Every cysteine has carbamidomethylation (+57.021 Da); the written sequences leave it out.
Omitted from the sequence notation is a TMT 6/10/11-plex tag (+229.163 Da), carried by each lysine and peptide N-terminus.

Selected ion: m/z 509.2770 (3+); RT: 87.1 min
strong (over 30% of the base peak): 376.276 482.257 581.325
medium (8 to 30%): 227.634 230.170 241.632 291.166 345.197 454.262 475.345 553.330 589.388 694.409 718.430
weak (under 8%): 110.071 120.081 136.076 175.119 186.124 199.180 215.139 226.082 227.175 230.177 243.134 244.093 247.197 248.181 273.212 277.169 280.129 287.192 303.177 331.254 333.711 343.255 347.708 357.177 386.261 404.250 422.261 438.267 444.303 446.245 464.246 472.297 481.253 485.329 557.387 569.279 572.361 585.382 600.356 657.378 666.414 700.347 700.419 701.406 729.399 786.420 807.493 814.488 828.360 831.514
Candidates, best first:
  LEILSGDHEQR | 90%
Elemental formula: C62[13C]4H109N18[15N]O22 | Theoretical neutral mass: 1524.8099 Da | Precursor mass error: -0.5 ppm
Ion assignments:
110.071  immonium H
175.119  y1
230.170  whole tag
303.177  y2
343.255  b1
444.303  a2
472.297  b2
557.387  a3
569.279  y4
585.382  b3
828.360  y7
Probably co-isolated: DHVLLENVK (3+), giving y1 376.276, y2 475.345, b2 482.257, b3 581.325, y3 589.388, b4 694.409, y4 718.430, b5 807.493, y5 831.514

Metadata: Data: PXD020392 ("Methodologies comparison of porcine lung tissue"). Organism: Sus scrofa domesticus. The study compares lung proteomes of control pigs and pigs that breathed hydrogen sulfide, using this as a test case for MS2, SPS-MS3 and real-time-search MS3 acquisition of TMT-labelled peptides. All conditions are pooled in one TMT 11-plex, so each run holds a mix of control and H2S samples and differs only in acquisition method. Conditions of this sample: material: lung tissue; tmt mix: control and hydrogen sulfide inhalation lung samples; fraction: fraction 4. Digestion enzyme: trypsin. Fragment spectra were generated by HCD and measured on Orbitrap Fusion Lumos.